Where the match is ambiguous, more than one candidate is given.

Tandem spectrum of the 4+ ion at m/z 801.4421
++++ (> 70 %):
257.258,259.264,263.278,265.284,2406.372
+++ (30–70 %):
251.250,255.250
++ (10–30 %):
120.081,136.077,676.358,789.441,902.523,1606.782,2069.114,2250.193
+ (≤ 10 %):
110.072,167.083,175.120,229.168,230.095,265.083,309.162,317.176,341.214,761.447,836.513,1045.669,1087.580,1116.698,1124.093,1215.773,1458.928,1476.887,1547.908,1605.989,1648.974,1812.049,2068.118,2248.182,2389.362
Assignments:
175.120: y1
1045.669: y6
1116.698: y7
1215.773: y8
1476.887: y10
1547.908: y11
1648.974: y12
1812.049: y13
2069.114: y15
676.358: b4
789.441: b5
902.523: b6
761.447: a5
120.081: F immonium
136.077: Y immonium
Likeliest peptide: (+304.21)-AENGLLMTPC(+57.02)YTANFVAPEVLK(+304.21)R 0.90
Monoisotopic mass: 3201.7176 Da
Error: +6.8 ppm
Bonds covered: 12 of 22
Precursor neutral mass: 3201.739 Da
Order not shown by the fragments: A1-G4, M7-T8, P9-C10, N14-F15, P18-K22

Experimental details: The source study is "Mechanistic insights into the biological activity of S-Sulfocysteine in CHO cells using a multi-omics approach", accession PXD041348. Sampled organism(s): Cricetulus griseus. For digestion, trypsin was used. The spectra were recorded on timsTOF Pro.